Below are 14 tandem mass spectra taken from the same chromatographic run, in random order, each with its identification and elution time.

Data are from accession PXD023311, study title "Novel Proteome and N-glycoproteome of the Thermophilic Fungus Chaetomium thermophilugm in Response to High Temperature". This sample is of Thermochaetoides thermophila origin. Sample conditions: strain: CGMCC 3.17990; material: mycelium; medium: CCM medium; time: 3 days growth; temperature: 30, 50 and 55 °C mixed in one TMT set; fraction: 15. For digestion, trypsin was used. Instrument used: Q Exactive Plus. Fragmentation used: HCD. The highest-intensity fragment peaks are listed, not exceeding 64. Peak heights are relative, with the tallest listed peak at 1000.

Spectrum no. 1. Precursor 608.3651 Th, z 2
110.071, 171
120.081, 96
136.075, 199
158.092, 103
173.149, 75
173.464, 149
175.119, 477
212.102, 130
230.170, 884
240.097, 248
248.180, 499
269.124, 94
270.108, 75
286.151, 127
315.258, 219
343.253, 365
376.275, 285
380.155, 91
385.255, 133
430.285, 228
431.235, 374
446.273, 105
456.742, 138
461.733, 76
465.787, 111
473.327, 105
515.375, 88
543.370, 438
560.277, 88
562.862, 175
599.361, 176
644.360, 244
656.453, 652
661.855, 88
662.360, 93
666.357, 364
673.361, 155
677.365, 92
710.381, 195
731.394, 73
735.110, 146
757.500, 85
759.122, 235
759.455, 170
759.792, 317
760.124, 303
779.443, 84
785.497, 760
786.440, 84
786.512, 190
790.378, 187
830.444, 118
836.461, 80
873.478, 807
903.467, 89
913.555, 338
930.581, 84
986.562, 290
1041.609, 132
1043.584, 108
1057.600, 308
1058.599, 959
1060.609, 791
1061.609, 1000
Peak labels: y1 +R at 175.119, y3 +QQ at 431.235, y4 +E at 560.277, y5 +L at 673.361, y6 +L at 786.440, y7 +S at 873.478, b1 +(tmt)-L at 343.253, b2 +S at 430.285, b3 +L at 543.370, b4 +L at 656.453, b5 +E at 785.497, b6 +Q at 913.555, b7 +Q at 1041.609, y1-NH3 at 158.092, y2-NH3 at 286.151, a1 at 315.258, a3 at 515.375, a5 at 757.500, p-H2O(2+) at 599.361, tag ion at 230.170
Best candidate: (tmt)-LSLLEQQR
Assignment confidence: confident
Eluted at 22.8 min

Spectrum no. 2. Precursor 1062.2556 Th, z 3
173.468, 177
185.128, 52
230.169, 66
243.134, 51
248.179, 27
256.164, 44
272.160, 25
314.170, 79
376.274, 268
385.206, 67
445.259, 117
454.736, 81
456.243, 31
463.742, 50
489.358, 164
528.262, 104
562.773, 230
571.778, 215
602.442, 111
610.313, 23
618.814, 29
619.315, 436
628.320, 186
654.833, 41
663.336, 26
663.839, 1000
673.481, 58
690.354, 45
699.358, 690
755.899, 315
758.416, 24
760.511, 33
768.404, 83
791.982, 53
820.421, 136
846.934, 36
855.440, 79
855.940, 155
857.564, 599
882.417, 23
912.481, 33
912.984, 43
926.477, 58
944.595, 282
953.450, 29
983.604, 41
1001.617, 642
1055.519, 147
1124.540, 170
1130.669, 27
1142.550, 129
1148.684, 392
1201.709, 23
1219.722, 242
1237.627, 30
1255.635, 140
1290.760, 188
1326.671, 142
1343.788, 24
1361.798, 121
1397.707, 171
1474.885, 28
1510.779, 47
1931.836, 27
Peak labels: y1 +K(tmt) at 376.274, y2 +L at 489.358, y3 +L at 602.442, y4 +A at 673.481, y5 +S at 760.511, y6 +P at 857.564, y7 +S at 944.595, y8 +G at 1001.617, y9 +F at 1148.684, y10 +A at 1219.722, y11 +A at 1290.760, y12 +A at 1361.798, y13 +I at 1474.885, b2 +(tmt)-TN at 445.259, b5 +PPE at 768.404, b6 +S at 855.440, b7 +A at 926.477, b8 +E at 1055.519, b9 +S at 1142.550, b10 +L at 1255.635, b11 +A at 1326.671, b12 +A at 1397.707, b13 +I at 1510.779, y8-H2O at 983.604, y9-H2O at 1130.669, y10-H2O at 1201.709, y12-H2O at 1343.788, b9-H2O at 1124.540, b10-H2O at 1237.627, internal LA at 185.128, internal IE at 243.134, internal LAA at 256.164, internal SLA at 272.160, internal AIE at 314.170, internal AAIE at 385.206, tag ion at 230.169
Best candidate: (tmt)-TNPPESAESLAAIEAIAAAFGSPSALLK(tmt)
Assignment confidence: confident
Eluted at 37.7 min

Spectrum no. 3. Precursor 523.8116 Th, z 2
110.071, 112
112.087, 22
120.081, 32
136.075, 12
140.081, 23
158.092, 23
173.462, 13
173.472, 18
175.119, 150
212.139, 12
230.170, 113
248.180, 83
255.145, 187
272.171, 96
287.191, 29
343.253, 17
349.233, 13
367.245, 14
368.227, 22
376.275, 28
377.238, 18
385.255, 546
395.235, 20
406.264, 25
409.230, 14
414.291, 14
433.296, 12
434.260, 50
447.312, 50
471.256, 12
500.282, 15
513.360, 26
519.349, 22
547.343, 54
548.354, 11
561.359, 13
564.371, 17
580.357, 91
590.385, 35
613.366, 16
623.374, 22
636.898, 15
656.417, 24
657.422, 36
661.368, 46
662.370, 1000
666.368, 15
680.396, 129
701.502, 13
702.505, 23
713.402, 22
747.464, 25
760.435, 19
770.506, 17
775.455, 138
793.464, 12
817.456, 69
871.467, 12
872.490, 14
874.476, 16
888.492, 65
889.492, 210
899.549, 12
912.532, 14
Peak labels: y1 +R at 175.119, y2 +P at 272.171, y3 +I at 385.255, y4 +D at 500.282, y5 +L at 613.366, y6 +F at 760.435, b1 +(tmt)-G at 287.191, b2 +F at 434.260, b3 +L at 547.343, b4 +D at 662.370, b5 +I at 775.455, y1-NH3 at 158.092, y2-NH3 at 255.145, y3-H2O at 367.245, y3-NH3 at 368.227, a2 at 406.264, a3 at 519.349, a5 at 747.464, Imm-R-NH3 at 112.087, Imm-F at 120.081, tag ion at 230.170
Best candidate: (tmt)-GFLDIPR
Assignment confidence: confident
Eluted at 25.1 min

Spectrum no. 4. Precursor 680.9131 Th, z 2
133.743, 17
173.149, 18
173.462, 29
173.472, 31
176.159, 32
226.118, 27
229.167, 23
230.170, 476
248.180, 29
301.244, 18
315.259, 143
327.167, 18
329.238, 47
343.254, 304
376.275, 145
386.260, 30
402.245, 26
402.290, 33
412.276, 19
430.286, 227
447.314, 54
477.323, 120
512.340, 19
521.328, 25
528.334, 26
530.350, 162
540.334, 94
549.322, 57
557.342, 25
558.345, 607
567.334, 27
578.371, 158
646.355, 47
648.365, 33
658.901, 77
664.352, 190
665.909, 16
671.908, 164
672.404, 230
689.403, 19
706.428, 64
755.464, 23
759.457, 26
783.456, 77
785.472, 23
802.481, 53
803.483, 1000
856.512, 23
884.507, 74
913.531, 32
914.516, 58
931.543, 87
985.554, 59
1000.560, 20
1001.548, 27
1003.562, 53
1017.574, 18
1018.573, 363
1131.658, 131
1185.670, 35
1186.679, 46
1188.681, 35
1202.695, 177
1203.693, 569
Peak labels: y1 +K(tmt) at 376.275, y2 +T at 477.323, y3 +T at 578.371, y4 +Q at 706.428, y5 +P at 803.483, y5(2+) at 402.245, y6 +Q at 931.543, y7 +S at 1018.573, b1 +(tmt)-L at 343.254, b2 +S at 430.286, b3 +Q at 558.345, b5 +PQ at 783.456, b6 +T at 884.507, b7 +T at 985.554, y4-NH3 at 689.403, y5-H2O at 785.472, y6-H2O at 913.531, y6-NH3 at 914.516, y7-H2O at 1000.560, y7-NH3 at 1001.548, b2-H2O at 412.276, b3-H2O at 540.334, a1 at 315.259, a2 at 402.290, a3 at 530.350, a5 at 755.464, a6 at 856.512, p-H2O(2+) at 671.908, p-NH3(2+) at 672.404, internal QP at 226.118, internal PQT at 327.167, tag ion at 230.170
Best candidate: (tmt)-LSQPQTTK(tmt)
Assignment confidence: confident
Eluted at 12.3 min

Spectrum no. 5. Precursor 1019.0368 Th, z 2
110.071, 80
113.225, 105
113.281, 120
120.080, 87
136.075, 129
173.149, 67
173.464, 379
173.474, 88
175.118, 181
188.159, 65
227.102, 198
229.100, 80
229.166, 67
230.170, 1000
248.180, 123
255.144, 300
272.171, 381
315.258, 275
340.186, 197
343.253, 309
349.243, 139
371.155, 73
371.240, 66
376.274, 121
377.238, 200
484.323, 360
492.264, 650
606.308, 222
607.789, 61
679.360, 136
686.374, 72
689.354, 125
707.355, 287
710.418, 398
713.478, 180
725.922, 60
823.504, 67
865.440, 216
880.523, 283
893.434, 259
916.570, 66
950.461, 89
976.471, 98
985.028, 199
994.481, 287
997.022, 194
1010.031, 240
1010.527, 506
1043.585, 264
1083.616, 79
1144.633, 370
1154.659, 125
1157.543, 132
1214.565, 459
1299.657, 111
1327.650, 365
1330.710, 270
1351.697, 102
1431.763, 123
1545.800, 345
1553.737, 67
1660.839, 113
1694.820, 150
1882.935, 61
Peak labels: y1 +R at 175.118, y2 +P at 272.171, y3 +V at 371.240, y4 +L at 484.323, y6 +PE at 710.418, y7 +L at 823.504, y8 +G at 880.523, y9 +Y at 1043.585, y10 +T at 1144.633, y11 +W at 1330.710, y12 +T at 1431.763, y13 +N at 1545.800, y14 +D at 1660.839, b1 +(tmt)-F at 377.238, b2 +D at 492.264, b3 +N at 606.308, b4 +T at 707.355, b5 +W at 893.434, b6 +T at 994.481, b7 +Y at 1157.543, b8 +G at 1214.565, b9 +L at 1327.650, b11 +PE at 1553.737, y2-NH3 at 255.144, b6-H2O at 976.471, a1 at 349.243, a4 at 679.360, a5 at 865.440, a9 at 1299.657, p-H2O(2+) at 1010.031, p-NH3(2+) at 1010.527, internal PE at 227.102, internal LPE at 340.186, Imm-F at 120.080, Imm-Y at 136.075, tag ion at 230.170
Best candidate: (tmt)-FDNTWTYGLPELVPR
Assignment confidence: confident
Eluted at 33.7 min

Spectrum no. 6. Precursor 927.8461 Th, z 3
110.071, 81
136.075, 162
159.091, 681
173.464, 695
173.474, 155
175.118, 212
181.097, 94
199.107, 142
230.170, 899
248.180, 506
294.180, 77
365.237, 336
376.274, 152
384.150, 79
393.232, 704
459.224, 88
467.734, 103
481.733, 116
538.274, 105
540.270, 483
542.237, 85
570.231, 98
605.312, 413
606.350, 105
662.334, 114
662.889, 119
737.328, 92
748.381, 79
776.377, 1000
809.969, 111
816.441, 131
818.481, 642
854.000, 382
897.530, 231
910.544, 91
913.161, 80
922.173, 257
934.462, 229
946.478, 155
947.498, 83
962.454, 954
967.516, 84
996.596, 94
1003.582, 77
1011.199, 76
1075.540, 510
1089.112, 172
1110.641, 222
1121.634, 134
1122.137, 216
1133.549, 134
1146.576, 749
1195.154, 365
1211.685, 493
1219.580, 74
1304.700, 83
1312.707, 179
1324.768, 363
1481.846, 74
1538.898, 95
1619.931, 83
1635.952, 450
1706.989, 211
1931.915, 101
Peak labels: y1 +R at 175.118, y4 +PHM at 540.270, y5 +K(tmt) at 897.530, y6 +V at 996.596, y7 +N at 1110.641, y8 +T at 1211.685, y8(2+) at 606.350, y9 +I at 1324.768, y9(2+) at 662.889, y11 +TI at 1538.898, y12 +P at 1635.952, y12(2+) at 818.481, y13 +A at 1706.989, y13(2+) at 854.000, y14(2+) +I at 910.544, y15(2+) +W at 1003.582, y17(2+) +GN at 1089.112, y19(2+) +PD at 1195.154, b1 +(tmt)-Y at 393.232, b3 +PD at 605.312, b4 +G at 662.334, b5 +N at 776.377, b6 +W at 962.454, b7 +I at 1075.540, b8 +A at 1146.576, b16(2+) at 1121.634, y12-NH3(2+) at 809.969, a1 at 365.237, a5 at 748.381, a6 at 934.462, p-NH3(3+) at 922.173, internal PT-H2O at 181.097, internal PT at 199.107, internal PDGN at 384.150, internal PDGNW at 570.231, Imm-H at 110.071, Imm-Y at 136.075, Imm-W at 159.091, tag ion at 230.170, b16(2+) M+1 at 1122.137
Best candidate: (tmt)-YPDGNWIAPTIITNVK(tmt)PHMR
Assignment confidence: confident
Eluted at 27.8 min

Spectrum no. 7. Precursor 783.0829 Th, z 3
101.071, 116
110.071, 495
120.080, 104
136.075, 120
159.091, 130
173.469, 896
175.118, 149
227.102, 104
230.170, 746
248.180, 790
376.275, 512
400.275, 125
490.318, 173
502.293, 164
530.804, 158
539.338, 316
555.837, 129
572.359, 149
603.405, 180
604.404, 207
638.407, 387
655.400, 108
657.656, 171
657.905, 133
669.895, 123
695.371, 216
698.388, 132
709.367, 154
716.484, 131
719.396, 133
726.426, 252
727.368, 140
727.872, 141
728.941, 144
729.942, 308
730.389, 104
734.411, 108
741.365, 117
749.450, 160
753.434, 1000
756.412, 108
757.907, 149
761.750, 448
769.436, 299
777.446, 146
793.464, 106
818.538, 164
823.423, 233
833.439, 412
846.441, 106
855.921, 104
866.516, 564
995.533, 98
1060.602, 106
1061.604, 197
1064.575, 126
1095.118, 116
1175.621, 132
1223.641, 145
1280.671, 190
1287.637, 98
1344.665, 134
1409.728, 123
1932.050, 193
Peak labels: y1 +K(tmt) at 376.275, y2 +Y at 539.338, y3 +V at 638.407, y4 +D at 753.434, y5 +I at 866.516, y6(2+) +H at 502.293, y7 +G at 1060.602, y7(2+) at 530.804, y8 +D at 1175.621, y11(2+) +PEL at 757.907, b2 +(tmt)-AV at 400.275, b4 +TA at 572.359, b5 +M(ox) at 719.396, b6 +N at 833.439, b10 at 1287.637, b11 +G at 1344.665, b12(2+) +H at 741.365, b5-CH4SO at 655.400, b6-CH4SO at 769.436, b8-CH4SO at 995.533, b10-CH4SO at 1223.641, b11-CH4SO at 1280.671, p-CH4SO(3+) at 761.750, Imm-H at 110.071, Imm-Y at 136.075, tag ion at 230.170
Best candidate: (tmt)-AVTAM(ox)NPELDGHIDVYK(tmt)
Assignment confidence: confident
Eluted at 20.3 min

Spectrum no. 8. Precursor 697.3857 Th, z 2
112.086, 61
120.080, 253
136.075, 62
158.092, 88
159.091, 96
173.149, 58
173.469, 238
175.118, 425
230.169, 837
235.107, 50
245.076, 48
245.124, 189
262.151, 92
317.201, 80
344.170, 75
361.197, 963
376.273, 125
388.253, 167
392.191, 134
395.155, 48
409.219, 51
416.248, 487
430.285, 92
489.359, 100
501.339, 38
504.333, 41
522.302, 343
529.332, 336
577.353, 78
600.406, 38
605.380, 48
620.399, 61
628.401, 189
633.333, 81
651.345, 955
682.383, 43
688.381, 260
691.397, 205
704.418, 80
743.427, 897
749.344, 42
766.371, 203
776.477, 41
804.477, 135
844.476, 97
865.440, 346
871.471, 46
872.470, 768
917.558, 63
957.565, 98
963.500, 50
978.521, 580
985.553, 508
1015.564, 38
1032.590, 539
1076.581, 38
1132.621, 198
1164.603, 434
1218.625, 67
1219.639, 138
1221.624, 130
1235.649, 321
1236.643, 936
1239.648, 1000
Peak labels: y1 +R at 175.118, y2 +S at 262.151, y3 +F at 409.219, y4 +L at 522.302, y5 +E at 651.345, y6 +D at 766.371, y7 +V at 865.440, y8 +L at 978.521, b1 +(tmt)-W at 416.248, b2 +L at 529.332, b3 +V at 628.401, b4 +D at 743.427, b5 +E at 872.470, b6 +L at 985.553, b7 +F at 1132.621, y1-NH3 at 158.092, y2-NH3 at 245.124, y3-NH3 at 392.191, y5-H2O at 633.333, y6-NH3 at 749.344, a1 at 388.253, a2 at 501.339, a3 at 600.406, a5 at 844.476, a6 at 957.565, p-H2O(2+) at 688.381, internal FS at 235.107, internal DE at 245.076, Imm-R-NH3 at 112.086, Imm-F at 120.080, Imm-W at 159.091, tag ion at 230.169
Best candidate: (tmt)-WLVDELFSR
Assignment confidence: confident
Eluted at 35.3 min

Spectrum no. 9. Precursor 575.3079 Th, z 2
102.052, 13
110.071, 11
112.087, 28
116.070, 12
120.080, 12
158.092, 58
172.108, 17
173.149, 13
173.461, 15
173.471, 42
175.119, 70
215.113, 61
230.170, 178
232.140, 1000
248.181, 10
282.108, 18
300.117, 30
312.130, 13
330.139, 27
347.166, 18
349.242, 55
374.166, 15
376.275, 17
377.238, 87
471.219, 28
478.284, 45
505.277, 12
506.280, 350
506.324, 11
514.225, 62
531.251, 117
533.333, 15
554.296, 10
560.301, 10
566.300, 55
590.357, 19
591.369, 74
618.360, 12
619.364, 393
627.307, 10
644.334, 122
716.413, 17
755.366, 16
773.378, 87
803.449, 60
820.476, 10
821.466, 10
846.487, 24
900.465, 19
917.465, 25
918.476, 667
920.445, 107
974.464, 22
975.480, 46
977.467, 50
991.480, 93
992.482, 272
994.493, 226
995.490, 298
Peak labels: y1 +R at 175.119, y2 +G at 232.140, y3 +D at 347.166, y5 +PS at 531.251, y6 +L at 644.334, y7 +E at 773.378, b1 +(tmt)-F at 377.238, b2 +E at 506.280, b3 +L at 619.364, b4 +P at 716.413, b5 +S at 803.449, b6 +D at 918.476, y1-NH3 at 158.092, y2-NH3 at 215.113, y3-NH3 at 330.139, y5-NH3 at 514.225, y6-NH3 at 627.307, y7-H2O at 755.366, b6-H2O at 900.465, a1 at 349.242, a2 at 478.284, a3 at 591.369, p-H2O(2+) at 566.300, internal PSD-H2O at 282.108, internal PSD at 300.117, Imm-R-NH3 at 112.087, Imm-F at 120.080, tag ion at 230.170
Best candidate: (tmt)-FELPSDGR
Assignment confidence: confident
Eluted at 20.9 min

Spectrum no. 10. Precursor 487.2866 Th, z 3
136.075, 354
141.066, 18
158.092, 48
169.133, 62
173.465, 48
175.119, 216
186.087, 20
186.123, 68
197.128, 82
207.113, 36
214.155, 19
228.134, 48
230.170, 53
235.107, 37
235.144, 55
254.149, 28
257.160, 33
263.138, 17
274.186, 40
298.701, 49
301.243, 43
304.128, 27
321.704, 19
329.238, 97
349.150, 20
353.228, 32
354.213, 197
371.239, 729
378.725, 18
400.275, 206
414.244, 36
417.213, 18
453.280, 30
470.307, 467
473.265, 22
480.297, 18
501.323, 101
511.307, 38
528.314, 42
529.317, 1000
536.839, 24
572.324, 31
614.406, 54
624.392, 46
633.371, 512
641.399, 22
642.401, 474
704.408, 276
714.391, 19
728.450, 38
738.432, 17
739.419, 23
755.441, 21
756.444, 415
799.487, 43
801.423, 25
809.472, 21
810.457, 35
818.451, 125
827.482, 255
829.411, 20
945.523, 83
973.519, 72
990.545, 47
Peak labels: y1 +R at 175.119, y2 +V at 274.186, y3 +P at 371.239, y3(2+) at 186.123, y4 +V at 470.307, y5 +Y at 633.371, y6 +A at 704.408, y7 +N at 818.451, b1 +(tmt)-V at 329.238, b2 +A at 400.275, b3 +E at 529.317, b4 +L at 642.401, b5 +N at 756.444, b6 +A at 827.482, b7 +Y at 990.545, y1-NH3 at 158.092, y2-NH3 at 257.160, y3-H2O at 353.228, y3-NH3 at 354.213, y4-NH3 at 453.280, y7-NH3 at 801.423, b3-H2O at 511.307, b4-H2O at 624.392, b5-H2O at 738.432, b5-NH3 at 739.419, b6-H2O at 809.472, b6-NH3 at 810.457, b7-NH3 at 973.519, a1 at 301.243, a3 at 501.323, a4 at 614.406, a5 at 728.450, a6 at 799.487, internal VP-CO at 169.133, internal NA at 186.087, internal VP at 197.128, internal AY-CO at 207.113, internal LN at 228.134, internal AY at 235.107, internal YV-CO at 235.144, internal YV at 263.138, internal NAY at 349.150, Imm-Y at 136.075, tag ion at 230.170
Best candidate: (tmt)-VAELNAYVPVR
Assignment confidence: confident
Eluted at 24.5 min

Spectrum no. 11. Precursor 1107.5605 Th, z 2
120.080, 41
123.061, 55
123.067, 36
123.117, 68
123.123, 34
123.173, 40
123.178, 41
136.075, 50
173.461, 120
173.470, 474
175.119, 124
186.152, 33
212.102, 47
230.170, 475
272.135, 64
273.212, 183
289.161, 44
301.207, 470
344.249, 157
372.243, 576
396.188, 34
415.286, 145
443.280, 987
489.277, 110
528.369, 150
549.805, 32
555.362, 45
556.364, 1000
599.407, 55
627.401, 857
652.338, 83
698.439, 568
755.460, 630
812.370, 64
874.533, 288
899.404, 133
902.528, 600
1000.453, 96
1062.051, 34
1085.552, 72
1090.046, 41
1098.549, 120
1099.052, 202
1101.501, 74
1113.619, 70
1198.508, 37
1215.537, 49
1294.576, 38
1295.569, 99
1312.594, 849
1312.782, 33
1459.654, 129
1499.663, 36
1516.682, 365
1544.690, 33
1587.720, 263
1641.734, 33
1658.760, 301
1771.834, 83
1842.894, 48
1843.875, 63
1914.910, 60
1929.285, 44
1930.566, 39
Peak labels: y1 +R at 175.119, y2 +N at 289.161, y4 +SL at 489.277, y5 +Y at 652.338, y6 +C(cam) at 812.370, y7 +S at 899.404, y8 +T at 1000.453, y9 +T at 1101.501, y10 +N at 1215.537, y11 +P at 1312.594, y12 +F at 1459.654, y13 +G at 1516.682, y14 +A at 1587.720, y15 +A at 1658.760, y16 +L at 1771.834, b1 +(tmt)-A at 301.207, b2 +A at 372.243, b3 +A at 443.280, b4 +L at 556.364, b5 +A at 627.401, b6 +A at 698.439, b7 +G at 755.460, b8 +F at 902.528, b10 +PN at 1113.619, y2-NH3 at 272.135, y10-NH3 at 1198.508, y11-H2O at 1294.576, y11-NH3 at 1295.569, y13-NH3 at 1499.663, y15-NH3 at 1641.734, a1 at 273.212, a2 at 344.249, a3 at 415.286, a4 at 528.369, a5 at 599.407, a8 at 874.533, p-H2O(2+) at 1098.549, p-NH3(2+) at 1099.052, internal PN at 212.102, Imm-F at 120.080, Imm-Y at 136.075, tag ion at 230.170
Best candidate: (tmt)-AAALAAGFPNTTSC(cam)YSLNR
Assignment confidence: confident
Eluted at 24.6 min

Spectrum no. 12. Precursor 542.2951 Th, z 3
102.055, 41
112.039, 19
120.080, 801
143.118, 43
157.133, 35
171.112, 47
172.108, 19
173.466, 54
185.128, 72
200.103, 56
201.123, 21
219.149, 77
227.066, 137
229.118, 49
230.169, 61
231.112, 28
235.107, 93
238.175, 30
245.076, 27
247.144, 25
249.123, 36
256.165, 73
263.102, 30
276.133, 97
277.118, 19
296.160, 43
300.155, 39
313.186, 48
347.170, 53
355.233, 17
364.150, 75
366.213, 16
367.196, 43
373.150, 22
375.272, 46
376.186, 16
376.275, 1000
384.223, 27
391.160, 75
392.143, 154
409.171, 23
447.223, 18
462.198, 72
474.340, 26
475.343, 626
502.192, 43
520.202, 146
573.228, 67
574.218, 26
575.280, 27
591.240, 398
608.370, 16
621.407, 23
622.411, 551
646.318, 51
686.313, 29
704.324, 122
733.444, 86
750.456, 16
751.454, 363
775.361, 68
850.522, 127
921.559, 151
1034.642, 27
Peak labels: y1 +K(tmt) at 376.275, y2 +V at 475.343, y2(2+) at 238.175, y3 +F at 622.411, y4 +E at 751.454, y5 +V at 850.522, y6 +A at 921.559, y7 +I at 1034.642, b2 +(ac)-SD at 245.076, b3 +F at 392.143, b4 +Q at 520.202, b5 +A at 591.240, b6 +I at 704.324, b7 +A at 775.361, y4-H2O at 733.444, y9-H2O(2+) at 608.370, b2-H2O at 227.066, b4-H2O at 502.192, b5-H2O at 573.228, b5-NH3 at 574.218, b6-H2O at 686.313, a1 at 102.055, a3 at 364.150, internal AV-CO at 143.118, internal AI-CO at 157.133, internal AV at 171.112, internal QA-CO at 172.108, internal AI at 185.128, internal QA at 200.103, internal VE-CO at 201.123, internal FV-CO at 219.149, internal VE at 229.118, internal DF-CO at 235.107, internal FV at 247.144, internal EF-CO at 249.123, internal AIA at 256.165, internal DF at 263.102, internal FQ at 276.133, internal EF at 277.118, internal AVE at 300.155, internal QAI at 313.186, internal FQA at 347.170, internal AIAV at 355.233, internal VEF at 376.186, internal QAIA at 384.223, internal DFQ at 391.160, internal AVEF at 447.223, internal DFQA at 462.198, Imm-F at 120.080, tag ion at 230.169
Best candidate: (ac)-SDFQAIAVEFVK(tmt)
Assignment confidence: confident
Eluted at 35.9 min

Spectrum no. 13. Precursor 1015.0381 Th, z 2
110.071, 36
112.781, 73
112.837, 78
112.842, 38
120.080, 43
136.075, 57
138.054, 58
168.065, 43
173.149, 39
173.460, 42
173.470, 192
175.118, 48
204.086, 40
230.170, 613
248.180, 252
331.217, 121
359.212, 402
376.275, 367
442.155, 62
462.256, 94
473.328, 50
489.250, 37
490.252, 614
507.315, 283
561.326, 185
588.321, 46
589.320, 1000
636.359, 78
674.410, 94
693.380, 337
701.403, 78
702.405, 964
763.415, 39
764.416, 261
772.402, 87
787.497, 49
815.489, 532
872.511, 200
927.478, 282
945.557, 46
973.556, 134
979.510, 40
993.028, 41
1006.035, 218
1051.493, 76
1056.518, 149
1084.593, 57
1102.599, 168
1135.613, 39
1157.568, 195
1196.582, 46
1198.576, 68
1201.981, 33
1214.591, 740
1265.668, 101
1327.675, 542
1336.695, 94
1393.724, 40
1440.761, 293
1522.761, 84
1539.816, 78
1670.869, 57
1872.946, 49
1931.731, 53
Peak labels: y1 +K(tmt) at 376.275, y2 +M at 507.315, y3 +E at 636.359, y4 +G at 693.380, y5 +A at 764.416, y6 +Y at 927.478, y7 +E at 1056.518, y8 +T at 1157.568, y9 +G at 1214.591, y10 +L at 1327.675, y11 +I at 1440.761, y12 +V at 1539.816, y13 +M at 1670.869, b1 +(tmt)-E at 359.212, b2 +M at 490.252, b3 +V at 589.320, b4 +I at 702.405, b5 +L at 815.489, b6 +G at 872.511, b7 +T at 973.556, b8 +E at 1102.599, b9 +Y at 1265.668, b10 +A at 1336.695, b11 +G at 1393.724, b12 +E at 1522.761, y9-H2O at 1196.582, b8-H2O at 1084.593, a1 at 331.217, a2 at 462.256, a3 at 561.326, a4 at 674.410, a5 at 787.497, a7 at 945.557, p-H2O(2+) at 1006.035, Imm-Y at 136.075, tag ion at 230.170
Best candidate: (tmt)-EMVILGTEYAGEMK(tmt)
Assignment confidence: confident
Eluted at 30.0 min

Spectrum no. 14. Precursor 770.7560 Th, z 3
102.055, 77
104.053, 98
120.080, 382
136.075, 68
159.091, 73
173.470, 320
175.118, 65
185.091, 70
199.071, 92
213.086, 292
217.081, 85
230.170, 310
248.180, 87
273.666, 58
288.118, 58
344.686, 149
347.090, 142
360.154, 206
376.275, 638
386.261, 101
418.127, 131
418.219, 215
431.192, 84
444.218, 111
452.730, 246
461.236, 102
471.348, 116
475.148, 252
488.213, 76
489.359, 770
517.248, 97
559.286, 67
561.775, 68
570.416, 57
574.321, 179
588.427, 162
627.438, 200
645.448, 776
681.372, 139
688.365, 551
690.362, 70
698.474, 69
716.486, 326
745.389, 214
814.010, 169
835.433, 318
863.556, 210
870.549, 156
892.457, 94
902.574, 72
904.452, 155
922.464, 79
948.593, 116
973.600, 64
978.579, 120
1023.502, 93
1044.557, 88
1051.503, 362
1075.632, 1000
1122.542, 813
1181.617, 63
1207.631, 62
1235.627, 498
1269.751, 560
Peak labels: y1 +K(tmt) at 376.275, y2 +L at 489.359, y3 +V at 588.427, y4 +G at 645.448, y5 +A at 716.486, y6 +F at 863.556, y7 +D at 978.579, y8 +P at 1075.632, b2 +(tmt)-AC(cam) at 461.236, b3 +I at 574.321, b4 +N at 688.365, b5 +F at 835.433, b6 +S at 922.464, b7 +E at 1051.503, b8 +A at 1122.542, b9 +L at 1235.627, y2-H2O at 471.348, y3-H2O at 570.416, y4-H2O at 627.438, b6-H2O at 904.452, a9 at 1207.631, internal PD-CO at 185.091, internal SE-H2O at 199.071, internal PD at 213.086, internal SE at 217.081, internal SEA at 288.118, internal PDF at 360.154, internal PDFA at 431.192, internal PDFAG at 488.213, Imm-E at 102.055, Imm-F at 120.080, tag ion at 230.170
Best candidate: (tmt)-AC(cam)INFSEALPDFAGVLK(tmt)
Assignment confidence: confident
Eluted at 34.4 min